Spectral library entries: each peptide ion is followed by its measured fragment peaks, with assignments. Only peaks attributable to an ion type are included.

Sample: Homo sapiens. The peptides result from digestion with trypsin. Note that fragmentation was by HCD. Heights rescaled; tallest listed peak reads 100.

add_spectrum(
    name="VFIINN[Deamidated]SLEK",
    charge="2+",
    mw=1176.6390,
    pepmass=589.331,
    peak_list=[(120.082, 21, "F immonium"), (129.103, 2, "y1-H2O"), (130.087, 1, "y1-NH3"), (147.114, 5, "y1"), (199.182, 8, "internal II-CO"), (219.151, 78, "a2"), (227.178, 6, "internal II"), (233.166, 5, "internal FI-CO"), (247.146, 100, "b2"), (258.146, 1, "y2-H2O"), (261.161, 4, "internal FI"), (276.158, 4, "y2"), (360.231, 33, "b3"), (374.248, 1, "internal FII"), (389.242, 2, "y3"), (445.319, 3, "a4"), (466.264, 11, "y8++"), (473.314, 4, "b4"), (476.275, 10, "y4"), (539.794, 7, "y9++"), (580.813, 3, "precursor-NH3++"), (591.301, 12, "y5"), (687.338, 1, "y6-H2O"), (688.326, 1, "y6-NH3"), (705.347, 49, "y6"), (818.433, 64, "y7"), (914.486, 4, "y8-NH3"), (931.519, 77, "y8"), (1078.590, 9, "y9")]
)
Probability correct: 0.98

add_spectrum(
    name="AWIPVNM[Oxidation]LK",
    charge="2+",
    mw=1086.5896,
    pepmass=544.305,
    peak_list=[(230.129, 11, "a2"), (258.124, 93, "b2"), (359.203, 9, "y6++"), (371.208, 12, "b3"), (415.745, 8, "y7++"), (458.209, 1, "internal PVNM[Oxidation]"), (521.276, 2, "y4"), (571.292, 2, "internal PVNM[Oxidation]L"), (620.343, 2, "y5"), (653.400, 14, "y6-CH4SO"), (700.370, 1, "y6-NH3"), (717.398, 100, "y6"), (766.483, 2, "y7-CH4SO"), (830.483, 16, "y7")]
)
Probability correct: 0.99

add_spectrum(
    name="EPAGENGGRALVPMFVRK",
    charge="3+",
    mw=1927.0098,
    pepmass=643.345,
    peak_list=[(102.056, 3, "a1"), (120.081, 6, "F immonium"), (129.066, 3, "internal AG"), (129.102, 10, "y1-H2O"), (130.086, 6, "y1-NH3"), (147.113, 9, "y1"), (159.077, 3, "internal GE-CO"), (187.071, 5, "internal GE"), (199.108, 6, "a2"), (201.106, 6, "internal PM-CO"), (209.092, 12, "b2-H2O"), (227.102, 2, "b2"), (229.100, 5, "internal PM"), (258.109, 9, "internal AGE"), (280.130, 3, "b3-H2O"), (337.150, 8, "b4-H2O"), (376.168, 1, "internal PMF"), (385.195, 1, "internal NGGR"), (389.226, 64, "y6++"), (402.283, 3, "y3"), (425.694, 16, "b9-H2O++"), (438.760, 4, "y7++"), (461.212, 12, "b10-H2O++"), (466.194, 6, "b5-H2O"), (549.352, 16, "y4"), (600.331, 6, "y17+++"), (665.893, 12, "y12++"), (680.390, 13, "y5"), (722.914, 30, "y13++"), (760.418, 3, "y6-NH3"), (777.444, 100, "y6"), (787.430, 12, "y14++"), (807.435, 2, "y15-NH3++"), (815.946, 23, "y15++"), (842.949, 4, "y16-NH3++"), (850.376, 6, "b9-H2O"), (851.470, 23, "y16++"), (876.516, 8, "y7"), (921.418, 24, "b10-H2O"), (1034.504, 31, "b11-H2O"), (1133.572, 22, "b12-H2O")]
)
Probability correct: 0.99